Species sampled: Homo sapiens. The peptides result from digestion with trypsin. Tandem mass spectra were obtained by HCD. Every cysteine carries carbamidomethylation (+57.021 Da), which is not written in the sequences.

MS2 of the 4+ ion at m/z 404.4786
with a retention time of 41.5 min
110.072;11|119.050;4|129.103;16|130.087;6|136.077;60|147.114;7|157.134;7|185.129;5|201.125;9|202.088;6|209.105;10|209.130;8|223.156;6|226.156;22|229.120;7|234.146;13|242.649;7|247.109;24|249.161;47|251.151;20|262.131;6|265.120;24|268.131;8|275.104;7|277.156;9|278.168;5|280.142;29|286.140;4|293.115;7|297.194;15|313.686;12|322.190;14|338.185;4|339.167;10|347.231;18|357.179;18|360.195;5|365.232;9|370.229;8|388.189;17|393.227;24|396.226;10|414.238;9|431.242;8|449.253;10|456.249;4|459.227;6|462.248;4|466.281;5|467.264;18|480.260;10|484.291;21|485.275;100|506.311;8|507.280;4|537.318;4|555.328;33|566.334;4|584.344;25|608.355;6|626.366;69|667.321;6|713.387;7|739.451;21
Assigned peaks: [(147.114, "y1 +K"), (234.146, "y2 +S"), (347.231, "y3 +L"), (484.291, "y4 +H"), (242.649, "y4^2+"), (555.328, "y5 +A"), (278.168, "y5^2+"), (626.366, "y6 +A"), (313.686, "y6^2+"), (739.451, "y7 +L"), (370.229, "y7^2+"), (226.156, "b2 +KP"), (414.238, "b4 +ST"), (485.275, "b5 +A"), (584.344, "b6 +V"), (713.387, "b7 +E"), (129.103, "y1-H2O"), (130.087, "y1-NH3"), (466.281, "y4-H2O"), (537.318, "y5-H2O"), (608.355, "y6-H2O"), (507.280, "y9-H2O^2+"), (209.130, "b2-NH3"), (396.226, "b4-H2O"), (467.264, "b5-H2O"), (566.334, "b6-H2O"), (157.134, "internal LA-CO"), (185.129, "internal LA"), (201.125, "internal LS"), (209.105, "internal AH"), (223.156, "internal HL-CO"), (229.120, "internal VE"), (249.161, "internal YL-CO"), (251.151, "internal HL"), (265.120, "internal EY-CO"), (268.131, "internal PST-H2O"), (275.104, "internal EY-H2O"), (277.156, "internal YL"), (280.142, "internal AAH"), (286.140, "internal PST"), (293.115, "internal EY"), (322.190, "internal AHL"), (338.185, "internal HLS"), (357.179, "internal PSTA"), (393.227, "internal LAAH"), (456.249, "internal PSTAV"), (110.072, "immonium H"), (136.077, "immonium Y")]
Match: KPSTAVEYLAAHLSK
Conf.: 99%
Molecular formula: C73H119N19O22
Mass error: +4.7 ppm
Taxon: Homo sapiens